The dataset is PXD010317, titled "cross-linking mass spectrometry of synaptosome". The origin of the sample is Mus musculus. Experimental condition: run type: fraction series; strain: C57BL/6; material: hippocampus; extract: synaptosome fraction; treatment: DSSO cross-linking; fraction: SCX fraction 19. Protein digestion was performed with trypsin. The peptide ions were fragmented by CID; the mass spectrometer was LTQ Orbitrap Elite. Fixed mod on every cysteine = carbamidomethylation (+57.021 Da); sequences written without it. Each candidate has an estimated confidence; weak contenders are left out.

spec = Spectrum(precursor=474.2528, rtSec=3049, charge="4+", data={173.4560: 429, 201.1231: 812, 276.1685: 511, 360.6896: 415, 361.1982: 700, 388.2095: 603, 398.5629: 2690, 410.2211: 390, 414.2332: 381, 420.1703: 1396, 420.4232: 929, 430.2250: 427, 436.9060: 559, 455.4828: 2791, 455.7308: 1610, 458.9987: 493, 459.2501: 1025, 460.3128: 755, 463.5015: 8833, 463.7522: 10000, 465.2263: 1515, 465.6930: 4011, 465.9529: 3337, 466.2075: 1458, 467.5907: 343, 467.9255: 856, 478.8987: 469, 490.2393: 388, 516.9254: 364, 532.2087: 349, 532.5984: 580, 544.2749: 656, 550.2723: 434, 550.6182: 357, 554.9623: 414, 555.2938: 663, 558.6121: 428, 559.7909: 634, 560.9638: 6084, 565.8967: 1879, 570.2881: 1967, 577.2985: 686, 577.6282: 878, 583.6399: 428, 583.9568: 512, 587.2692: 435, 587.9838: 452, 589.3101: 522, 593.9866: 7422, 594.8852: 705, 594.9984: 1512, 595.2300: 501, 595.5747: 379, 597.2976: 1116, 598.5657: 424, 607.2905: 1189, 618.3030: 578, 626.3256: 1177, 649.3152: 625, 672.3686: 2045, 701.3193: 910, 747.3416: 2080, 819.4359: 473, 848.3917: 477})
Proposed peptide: unassigned